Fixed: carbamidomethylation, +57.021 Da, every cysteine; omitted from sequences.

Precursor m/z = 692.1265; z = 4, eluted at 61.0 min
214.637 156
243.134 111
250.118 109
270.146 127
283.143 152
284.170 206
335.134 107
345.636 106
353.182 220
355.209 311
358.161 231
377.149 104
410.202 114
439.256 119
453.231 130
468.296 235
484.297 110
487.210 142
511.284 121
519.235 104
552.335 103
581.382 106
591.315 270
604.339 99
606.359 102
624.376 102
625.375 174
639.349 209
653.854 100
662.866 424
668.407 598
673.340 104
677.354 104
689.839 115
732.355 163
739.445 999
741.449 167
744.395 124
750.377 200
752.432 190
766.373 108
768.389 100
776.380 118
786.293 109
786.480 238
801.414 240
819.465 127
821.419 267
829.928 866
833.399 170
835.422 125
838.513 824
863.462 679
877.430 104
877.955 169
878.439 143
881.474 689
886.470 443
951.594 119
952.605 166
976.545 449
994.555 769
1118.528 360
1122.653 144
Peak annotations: {"284.170": "y2+", "355.209": "y3+", "468.296": "y4+", "581.382": "y5+", "668.407": "y6+", "739.445": "y7+", "838.513": "y8+", "951.594": "y9+", "1122.653": "y11+", "662.866": "y13++", "744.395": "y14++", "801.414": "y15++", "829.928": "y16++", "886.470": "y17++", "591.315": "y17+++", "243.134": "b2+", "768.389": "b7+", "881.474": "b8+", "994.555": "b9+", "653.854": "y13-H2O++", "821.419": "y16-NH3++", "877.955": "y17-NH3++", "353.182": "b3-H2O+", "410.202": "b4-H2O+", "270.146": "b5-NH3++", "750.377": "b7-H2O+", "863.462": "b8-H2O+", "976.545": "b9-H2O+", "335.134": "int. GNY", "439.256": "int. PDLI", "552.335": "int. PDLII"}
Candidate: ELQGKPDLIIGNYSDGNLVASLLAHK - 99%
Mass error: +0.3 ppm | Share of listed intensity explained: 68% | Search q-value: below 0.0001 | Measured neutral mass: 2764.477 Da

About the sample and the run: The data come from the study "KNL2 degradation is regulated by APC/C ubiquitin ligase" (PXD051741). Source organism: Arabidopsis thaliana. Cleavage enzyme: trypsin. MS/MS acquired on maXis.